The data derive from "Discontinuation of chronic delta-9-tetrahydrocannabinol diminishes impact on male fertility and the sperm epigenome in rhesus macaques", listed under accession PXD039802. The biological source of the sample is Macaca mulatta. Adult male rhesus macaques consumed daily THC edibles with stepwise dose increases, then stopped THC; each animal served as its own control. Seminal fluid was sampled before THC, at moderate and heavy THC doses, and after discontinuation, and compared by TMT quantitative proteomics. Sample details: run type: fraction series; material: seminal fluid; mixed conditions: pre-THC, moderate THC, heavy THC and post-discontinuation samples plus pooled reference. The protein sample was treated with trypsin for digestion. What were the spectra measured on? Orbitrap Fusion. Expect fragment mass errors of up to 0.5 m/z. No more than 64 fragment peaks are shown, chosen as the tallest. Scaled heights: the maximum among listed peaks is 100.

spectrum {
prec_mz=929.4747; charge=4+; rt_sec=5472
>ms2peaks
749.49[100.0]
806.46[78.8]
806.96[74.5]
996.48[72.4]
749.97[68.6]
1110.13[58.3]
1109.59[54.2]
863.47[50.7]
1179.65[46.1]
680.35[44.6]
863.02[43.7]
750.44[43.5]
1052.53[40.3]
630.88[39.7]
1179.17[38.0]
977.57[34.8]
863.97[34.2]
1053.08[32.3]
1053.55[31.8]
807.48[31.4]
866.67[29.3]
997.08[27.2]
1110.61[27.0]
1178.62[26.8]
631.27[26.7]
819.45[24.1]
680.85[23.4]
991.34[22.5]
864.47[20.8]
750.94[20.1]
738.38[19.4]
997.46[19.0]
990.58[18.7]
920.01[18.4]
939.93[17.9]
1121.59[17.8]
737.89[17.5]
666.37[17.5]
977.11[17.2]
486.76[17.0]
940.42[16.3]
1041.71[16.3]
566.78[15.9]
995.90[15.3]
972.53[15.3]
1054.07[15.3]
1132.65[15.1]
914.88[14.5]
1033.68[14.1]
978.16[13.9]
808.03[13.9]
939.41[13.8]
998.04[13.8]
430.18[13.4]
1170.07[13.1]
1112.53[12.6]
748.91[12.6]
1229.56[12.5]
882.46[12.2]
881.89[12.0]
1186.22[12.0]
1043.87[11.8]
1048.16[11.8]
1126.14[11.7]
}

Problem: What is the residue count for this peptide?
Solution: 27 residues long.

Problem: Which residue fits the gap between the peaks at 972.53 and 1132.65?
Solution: Spacing 160.12 -> cysteine (C) with carbamidomethylation, residue mass 160.03.

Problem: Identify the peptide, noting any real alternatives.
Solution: [+304.2071]-SHSENLC[+57.0215]QVDC[+57.0215]QDLLNPNLLAGIHC[+57.0215]AK[+304.2071], probability 99%

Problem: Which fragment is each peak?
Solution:
430.18	b5 2+
486.76	b6 2+
566.78	b7 2+
630.88	b8 2+
680.35	b9 2+
737.89	b10 2+
749.49	y11 2+
806.46	y12 2+
819.45	y4
863.47	y13 2+
881.89	b12 2+
920.01	y14 2+
939.41	b13 2+
972.53	b6
977.11	y15 2+
995.90	b14 2+
1052.53	b15 2+
1109.59	b16 2+
1121.59	y17 2+
1132.65	b7
1178.62	y18 2+

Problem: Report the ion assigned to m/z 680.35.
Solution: The ion b9 2+ gives the peak at m/z 680.35; it corresponds to the first 9 residues (SHSENLCQV), charge 2+.

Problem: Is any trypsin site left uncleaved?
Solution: No missed cleavages.

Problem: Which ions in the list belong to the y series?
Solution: y4, y11, y12, y13, y14, y15, y17 and y18.